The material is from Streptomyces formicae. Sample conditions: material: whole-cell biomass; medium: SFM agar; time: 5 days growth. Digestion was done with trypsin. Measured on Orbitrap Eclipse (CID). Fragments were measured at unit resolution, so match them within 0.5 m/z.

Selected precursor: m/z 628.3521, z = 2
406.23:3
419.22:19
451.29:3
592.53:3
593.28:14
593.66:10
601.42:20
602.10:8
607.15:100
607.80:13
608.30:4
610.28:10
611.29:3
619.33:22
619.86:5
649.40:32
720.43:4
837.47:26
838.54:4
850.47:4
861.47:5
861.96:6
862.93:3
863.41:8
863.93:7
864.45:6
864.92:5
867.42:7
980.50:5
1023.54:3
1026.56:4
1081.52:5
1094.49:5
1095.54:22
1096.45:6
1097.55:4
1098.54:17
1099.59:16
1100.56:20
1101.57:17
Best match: (tmtpro)-TAGDAFLTR - 99%
Modifications: a TMTpro tag on the N-terminus
Elemental formula: C49[13C]7H91N13[15N]2O17
Error: +0.3 ppm
Bond coverage: 6 of 8
Source protein: High-affnity carbon uptake protein Hat/HatR (KY5_4304c, A0A291QCH2)
Protein positions: 566-574
Observed mass: 1254.690 Da
Explained peaks: 607.15 -> y5, 649.40 -> b4, 619.33 -> precursor-H2O 2+, 867.42 -> b6, 980.50 -> b7, 1081.52 -> b8, 850.47 -> y8, 720.43 -> b5, 406.23 -> b1